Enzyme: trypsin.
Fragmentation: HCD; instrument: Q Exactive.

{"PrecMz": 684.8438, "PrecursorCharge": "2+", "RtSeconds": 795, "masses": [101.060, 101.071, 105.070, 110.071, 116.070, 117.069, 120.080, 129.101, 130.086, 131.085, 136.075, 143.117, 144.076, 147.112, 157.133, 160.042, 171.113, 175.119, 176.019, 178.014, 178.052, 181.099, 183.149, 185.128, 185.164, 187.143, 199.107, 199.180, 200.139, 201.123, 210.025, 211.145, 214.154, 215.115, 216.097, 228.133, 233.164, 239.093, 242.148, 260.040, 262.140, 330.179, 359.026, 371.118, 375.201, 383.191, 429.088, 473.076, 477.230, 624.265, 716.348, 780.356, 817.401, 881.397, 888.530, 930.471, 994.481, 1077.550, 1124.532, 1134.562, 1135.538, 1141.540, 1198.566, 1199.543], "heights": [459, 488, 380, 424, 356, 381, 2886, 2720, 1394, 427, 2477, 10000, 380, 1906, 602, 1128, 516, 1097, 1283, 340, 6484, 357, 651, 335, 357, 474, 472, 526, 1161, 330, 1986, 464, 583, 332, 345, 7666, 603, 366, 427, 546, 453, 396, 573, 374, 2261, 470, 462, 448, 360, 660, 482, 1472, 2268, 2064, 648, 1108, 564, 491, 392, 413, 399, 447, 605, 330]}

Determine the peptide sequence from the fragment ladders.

Precursor (2+) at m/z 684.8438: neutral mass 1367.673 Da.

y ladder as read from the C-terminus, with water plus a proton (19.018) as the base:
y1 147.112: +128.094 = K
y2 262.140: +115.028 = D
y4 477.230: +215.090 = a gap that could be N + T, or Q + S
y5 624.265: +147.035 = M(+15.99)
y 780.356: +156.091 = a gap that could be R, or G + V
y 881.397: +101.041 = T
y 994.481: +113.084 = L/I
y 1141.540: +147.059 = F
y 1198.566: +57.026 = G
Remaining mass between the last y ion and MH+: 170.11 = L/I with the terminal +57.02

b series, read from the N-terminus, beginning at a proton (1.007):
b1 171.113: +170.106 = L/I with the terminal +57.02
b2 228.133: +57.020 = G
b3 375.201: +147.068 = F

Partial sequence: (cam)-LGFLT{156.091}M(ox){215.090}DK. Mass does not tell L from I, so L stands for either.

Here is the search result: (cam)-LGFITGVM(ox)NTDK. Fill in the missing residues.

Gap 156.091 -> GV (156.090)
Gap 215.090 -> NT (215.091)
The whole peptide comes to 1367.676 Da, against 1367.673 measured.

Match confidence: 85%
Assigned peaks: 147.112 = y1; 262.140 = y2; 477.230 = y4; 624.265 = y5; 780.356 = y7; 881.397 = y8; 994.481 = y9; 1141.540 = y10; 1198.566 = y11; 171.113 = b1; 228.133 = b2; 375.201 = b3; 129.101 = y1-H2O; 130.086 = y1-NH3; 817.401 = y8-CH4SO; 1077.550 = y10-CH4SO; 1124.532 = y10-NH3; 143.117 = a1; 200.139 = a2; 216.097 = internal NT; 120.080 = Imm-F